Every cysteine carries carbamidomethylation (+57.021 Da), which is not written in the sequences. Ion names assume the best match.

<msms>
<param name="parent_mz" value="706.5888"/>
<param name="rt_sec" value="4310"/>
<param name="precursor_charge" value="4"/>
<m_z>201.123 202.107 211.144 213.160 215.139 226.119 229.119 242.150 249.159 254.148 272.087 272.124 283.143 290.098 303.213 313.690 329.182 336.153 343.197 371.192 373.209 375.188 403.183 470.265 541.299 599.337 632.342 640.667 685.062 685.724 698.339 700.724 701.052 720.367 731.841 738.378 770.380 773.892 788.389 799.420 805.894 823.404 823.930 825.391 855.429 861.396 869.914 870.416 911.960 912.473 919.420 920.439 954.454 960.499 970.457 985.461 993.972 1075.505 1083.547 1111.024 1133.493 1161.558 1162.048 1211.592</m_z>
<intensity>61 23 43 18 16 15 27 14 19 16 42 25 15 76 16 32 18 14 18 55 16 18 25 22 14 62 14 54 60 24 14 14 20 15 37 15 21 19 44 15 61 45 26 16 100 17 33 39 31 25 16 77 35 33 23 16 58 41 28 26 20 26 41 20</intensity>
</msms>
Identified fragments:
y2 +KR: 303.213
y5 +EAE: 632.342
y12^2+: 731.841
y13^2+ +L: 788.389
y14^2+ +Y: 869.914
y15^2+ +T: 920.439
y16^2+ +F: 993.972
y17^2+ +Y: 1075.505
y18^2+ +A: 1111.024
y19^2+ +T: 1161.558
b3 +SSD: 290.098
b4 +L: 403.183
y14-17^2+: 861.396
y16-17^2+: 985.461
b3-18: 272.087
a4: 375.188
int AEK: 329.182
int TAY: 336.153
y14^2+ M+1: 870.416
Potential peptides:
- SSDLVTAYFTYLSNKDEEQEAEKR: very strong
Mods: none
Chemical formula: C122H187N31O46
Theoretical neutral mass: 2822.3246 Da
Matched intensity: 33%
Species: Ectocarpus siliculosus
Precursor neutral mass: 2822.326 Da
Order taken from the database: S1-D3, S13-Q19, E20-E22, K23-R24

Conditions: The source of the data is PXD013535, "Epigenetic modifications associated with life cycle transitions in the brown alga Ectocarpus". Origin (species): Ectocarpus siliculosus. Sample conditions: strain: Ec32; material: histones from isolated nuclei; extract: acid-extracted histones, SDS-PAGE gel band, protease digest. Peptides were produced with trypsin as the protease. Tandem mass spectra were obtained on Q Exactive HF-X by means of HCD fragmentation.